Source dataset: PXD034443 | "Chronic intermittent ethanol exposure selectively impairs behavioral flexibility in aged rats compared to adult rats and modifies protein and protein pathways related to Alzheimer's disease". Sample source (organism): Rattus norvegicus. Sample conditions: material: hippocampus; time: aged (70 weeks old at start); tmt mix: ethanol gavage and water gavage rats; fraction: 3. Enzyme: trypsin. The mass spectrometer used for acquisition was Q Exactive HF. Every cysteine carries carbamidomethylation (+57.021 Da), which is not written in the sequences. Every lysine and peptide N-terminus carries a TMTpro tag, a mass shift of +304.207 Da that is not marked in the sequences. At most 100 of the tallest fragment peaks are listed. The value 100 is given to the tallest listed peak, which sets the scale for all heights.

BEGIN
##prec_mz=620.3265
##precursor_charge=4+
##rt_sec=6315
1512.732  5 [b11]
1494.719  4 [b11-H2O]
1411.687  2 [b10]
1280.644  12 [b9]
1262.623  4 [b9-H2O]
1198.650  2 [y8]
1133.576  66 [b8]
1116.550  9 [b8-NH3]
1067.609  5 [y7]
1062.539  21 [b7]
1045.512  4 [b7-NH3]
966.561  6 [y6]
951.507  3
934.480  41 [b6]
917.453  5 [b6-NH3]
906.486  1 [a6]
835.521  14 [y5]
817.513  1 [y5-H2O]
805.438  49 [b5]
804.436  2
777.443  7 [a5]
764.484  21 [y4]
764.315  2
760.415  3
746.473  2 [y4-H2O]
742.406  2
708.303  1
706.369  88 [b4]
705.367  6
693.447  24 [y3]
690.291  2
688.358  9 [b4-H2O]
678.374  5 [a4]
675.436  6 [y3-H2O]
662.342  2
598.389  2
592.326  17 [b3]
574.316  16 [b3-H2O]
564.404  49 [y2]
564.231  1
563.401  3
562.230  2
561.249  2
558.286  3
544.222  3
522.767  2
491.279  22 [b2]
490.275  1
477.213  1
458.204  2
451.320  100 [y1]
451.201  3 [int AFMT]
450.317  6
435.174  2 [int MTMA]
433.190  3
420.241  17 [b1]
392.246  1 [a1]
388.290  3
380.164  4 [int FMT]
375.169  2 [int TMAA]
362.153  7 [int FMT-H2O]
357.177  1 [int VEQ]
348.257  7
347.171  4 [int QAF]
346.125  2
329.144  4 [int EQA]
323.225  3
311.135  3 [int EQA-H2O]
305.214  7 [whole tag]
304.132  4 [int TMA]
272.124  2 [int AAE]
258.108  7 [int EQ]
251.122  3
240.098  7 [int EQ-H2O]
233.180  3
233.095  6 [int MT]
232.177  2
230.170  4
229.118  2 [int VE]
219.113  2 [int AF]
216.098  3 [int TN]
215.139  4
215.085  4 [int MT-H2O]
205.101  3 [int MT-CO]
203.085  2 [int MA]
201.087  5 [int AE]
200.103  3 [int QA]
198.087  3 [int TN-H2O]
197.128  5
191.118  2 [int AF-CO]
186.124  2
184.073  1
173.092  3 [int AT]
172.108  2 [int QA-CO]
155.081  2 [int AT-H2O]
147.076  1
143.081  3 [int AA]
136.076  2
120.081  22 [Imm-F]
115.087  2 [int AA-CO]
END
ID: N[+0.9840]ATNVEQAFMTMAAEIK (99%)
Calculated monoisotopic mass: 2477.2791 Da; Precursor error: -0.9 ppm; Cleavages seen: 16 of 16; Residues whose order the peaks leave open: none